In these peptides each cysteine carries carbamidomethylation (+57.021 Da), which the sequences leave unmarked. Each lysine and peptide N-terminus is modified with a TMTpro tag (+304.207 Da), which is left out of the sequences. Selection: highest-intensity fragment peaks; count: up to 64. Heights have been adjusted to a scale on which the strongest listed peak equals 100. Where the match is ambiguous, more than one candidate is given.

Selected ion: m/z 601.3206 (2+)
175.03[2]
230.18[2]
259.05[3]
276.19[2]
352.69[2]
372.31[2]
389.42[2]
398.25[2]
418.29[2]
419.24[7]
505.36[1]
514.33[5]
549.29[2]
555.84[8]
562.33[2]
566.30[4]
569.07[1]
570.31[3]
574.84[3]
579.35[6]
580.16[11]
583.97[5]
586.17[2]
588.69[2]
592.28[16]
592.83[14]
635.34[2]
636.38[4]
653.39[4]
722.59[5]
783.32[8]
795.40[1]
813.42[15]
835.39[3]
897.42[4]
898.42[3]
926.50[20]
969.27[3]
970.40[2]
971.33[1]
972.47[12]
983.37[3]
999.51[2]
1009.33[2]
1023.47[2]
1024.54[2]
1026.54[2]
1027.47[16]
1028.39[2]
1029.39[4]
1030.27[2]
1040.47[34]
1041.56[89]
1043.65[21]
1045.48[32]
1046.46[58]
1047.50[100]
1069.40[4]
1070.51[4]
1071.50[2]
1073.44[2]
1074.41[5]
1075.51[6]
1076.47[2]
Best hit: NFSCLTR 0.99
Modifications: only the fixed ones; Theoretical neutral mass: 1200.6246 Da; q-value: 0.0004; From protein: Malate dehydrogenase, cytoplasmic (Mdh1, P14152); Protein positions: 151-157; Observed mass: 1200.627 Da; Stretches of unproven order: none
Ions assigned: b5 926.50 | precursor-H2O²⁺ 592.28 | b6 1027.47 | b4 813.42 | y6 783.32 | b1 419.24 | b3 653.39 | b2 566.30 | y2-NH3 259.05 | b3-H2O 635.34 | y1 175.03 | b6 isotope 1028.39 | a6 999.51 | y2 276.19 | b4-H2O 795.40

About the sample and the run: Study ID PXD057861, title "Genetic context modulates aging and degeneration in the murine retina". The sample under study is from Mus musculus. Conditions of this sample: material: retina; mixed conditions: nine mouse strains at 4, 12 and 18 months, both sexes, plus pooled carrier channel. Cleaved with trypsin. Setup: Orbitrap Eclipse, CID. Fragment masses are of low resolution, good to about 0.5 m/z.